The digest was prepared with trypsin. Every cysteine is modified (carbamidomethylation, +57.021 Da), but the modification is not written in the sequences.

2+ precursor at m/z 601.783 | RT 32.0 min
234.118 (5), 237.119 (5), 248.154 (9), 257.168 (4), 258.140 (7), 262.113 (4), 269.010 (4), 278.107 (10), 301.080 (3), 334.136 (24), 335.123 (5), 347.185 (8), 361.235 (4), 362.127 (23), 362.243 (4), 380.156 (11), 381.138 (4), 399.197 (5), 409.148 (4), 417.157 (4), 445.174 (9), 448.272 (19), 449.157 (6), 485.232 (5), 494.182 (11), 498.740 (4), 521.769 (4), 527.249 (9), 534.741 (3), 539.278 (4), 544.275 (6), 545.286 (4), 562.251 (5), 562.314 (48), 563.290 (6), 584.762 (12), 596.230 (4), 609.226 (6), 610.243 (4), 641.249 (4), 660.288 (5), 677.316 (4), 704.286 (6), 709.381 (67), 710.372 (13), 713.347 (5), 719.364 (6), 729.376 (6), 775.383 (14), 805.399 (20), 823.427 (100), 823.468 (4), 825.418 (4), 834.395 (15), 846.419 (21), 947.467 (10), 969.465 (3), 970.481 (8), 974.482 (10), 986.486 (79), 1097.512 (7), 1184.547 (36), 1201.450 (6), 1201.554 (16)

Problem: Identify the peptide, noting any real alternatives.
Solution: DTYNFNSITK, very strong

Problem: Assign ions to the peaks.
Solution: 248.15 y2 | 362.13 b3-H2O | 448.27 y4 | 485.23 y8-NH3^2+ | 494.18 b4 | 544.28 y9^2+ | 545.29 y5-NH3 | 562.31 y5 | 641.25 b5 | 709.38 y6 | 823.43 y7 | 969.47 y8-NH3 | 986.49 y8